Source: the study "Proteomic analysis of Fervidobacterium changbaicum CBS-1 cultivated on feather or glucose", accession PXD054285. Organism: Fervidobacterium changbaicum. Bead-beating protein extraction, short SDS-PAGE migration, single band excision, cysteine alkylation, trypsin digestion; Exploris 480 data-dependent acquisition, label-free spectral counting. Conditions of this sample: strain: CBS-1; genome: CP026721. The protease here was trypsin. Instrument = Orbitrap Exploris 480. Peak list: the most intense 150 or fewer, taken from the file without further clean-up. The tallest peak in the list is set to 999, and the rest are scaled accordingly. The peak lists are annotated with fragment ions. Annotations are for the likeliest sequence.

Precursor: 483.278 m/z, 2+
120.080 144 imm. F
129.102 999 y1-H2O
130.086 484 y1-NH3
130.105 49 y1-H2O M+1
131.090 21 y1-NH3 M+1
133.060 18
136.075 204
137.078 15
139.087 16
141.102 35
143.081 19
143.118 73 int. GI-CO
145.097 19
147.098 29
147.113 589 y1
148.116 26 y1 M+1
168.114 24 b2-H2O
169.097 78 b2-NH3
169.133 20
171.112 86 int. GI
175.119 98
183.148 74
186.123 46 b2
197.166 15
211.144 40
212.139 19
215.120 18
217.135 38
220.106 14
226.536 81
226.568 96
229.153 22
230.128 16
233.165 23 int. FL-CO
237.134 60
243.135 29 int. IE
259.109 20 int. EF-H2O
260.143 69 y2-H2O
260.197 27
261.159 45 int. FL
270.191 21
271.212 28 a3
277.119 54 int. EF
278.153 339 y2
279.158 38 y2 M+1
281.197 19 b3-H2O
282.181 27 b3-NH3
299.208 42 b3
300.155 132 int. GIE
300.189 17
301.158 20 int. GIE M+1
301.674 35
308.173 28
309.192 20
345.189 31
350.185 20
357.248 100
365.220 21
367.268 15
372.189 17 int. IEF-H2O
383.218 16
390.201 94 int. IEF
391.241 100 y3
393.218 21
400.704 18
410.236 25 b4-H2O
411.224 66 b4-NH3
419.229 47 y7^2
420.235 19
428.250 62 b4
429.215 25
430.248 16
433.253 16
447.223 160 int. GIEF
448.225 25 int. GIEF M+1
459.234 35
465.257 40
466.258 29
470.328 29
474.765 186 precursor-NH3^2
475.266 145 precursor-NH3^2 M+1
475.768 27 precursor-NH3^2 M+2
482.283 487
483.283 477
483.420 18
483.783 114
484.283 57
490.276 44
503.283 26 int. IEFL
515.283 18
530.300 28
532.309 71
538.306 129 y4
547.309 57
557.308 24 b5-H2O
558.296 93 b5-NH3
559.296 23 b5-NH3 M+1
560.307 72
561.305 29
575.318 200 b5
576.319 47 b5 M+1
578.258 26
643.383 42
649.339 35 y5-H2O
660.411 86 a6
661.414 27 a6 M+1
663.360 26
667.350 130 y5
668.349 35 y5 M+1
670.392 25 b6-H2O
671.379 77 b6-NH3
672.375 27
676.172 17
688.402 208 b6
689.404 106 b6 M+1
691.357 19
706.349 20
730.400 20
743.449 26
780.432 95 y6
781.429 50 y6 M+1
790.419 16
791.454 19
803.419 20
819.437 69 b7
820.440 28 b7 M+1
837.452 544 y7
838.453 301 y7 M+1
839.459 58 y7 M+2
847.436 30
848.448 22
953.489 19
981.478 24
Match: KGIEFLMK [99%]
Theoretical neutral mass: 964.5416 Da
Protein: Dihydrolipoyl dehydrogenase (lpdA, A0ABX5QR84)
Location: 95-102
Taxon: Fervidobacterium changbaicum